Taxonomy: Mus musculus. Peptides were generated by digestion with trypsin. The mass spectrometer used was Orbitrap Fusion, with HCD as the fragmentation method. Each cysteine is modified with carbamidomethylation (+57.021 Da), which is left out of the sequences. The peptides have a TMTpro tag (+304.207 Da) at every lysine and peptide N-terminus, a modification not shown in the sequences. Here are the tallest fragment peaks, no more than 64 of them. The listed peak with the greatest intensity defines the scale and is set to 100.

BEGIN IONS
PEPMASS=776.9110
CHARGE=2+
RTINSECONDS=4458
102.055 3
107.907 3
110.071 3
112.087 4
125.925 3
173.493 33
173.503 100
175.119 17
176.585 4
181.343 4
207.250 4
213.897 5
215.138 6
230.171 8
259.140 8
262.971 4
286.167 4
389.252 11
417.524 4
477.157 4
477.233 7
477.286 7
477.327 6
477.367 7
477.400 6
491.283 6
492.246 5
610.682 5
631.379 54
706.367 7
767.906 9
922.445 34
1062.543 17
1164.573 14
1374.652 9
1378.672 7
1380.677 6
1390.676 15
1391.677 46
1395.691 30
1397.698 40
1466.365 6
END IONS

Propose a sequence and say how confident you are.
GESQTDIEITR (almost certain, 99%)

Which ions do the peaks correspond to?
y1 +R = 175.119 | y3 +IT = 389.252 | y5 +IE = 631.379 | y9 = 1062.543 | b2 +GE = 491.283 | b4 +SQ = 706.367 | b6 +TD = 922.445 | b8 +IE = 1164.573 | y2-NH3 = 259.140 | prec-H2O++ = 767.906 | immonium E = 102.055 | immonium R-NH3 = 112.087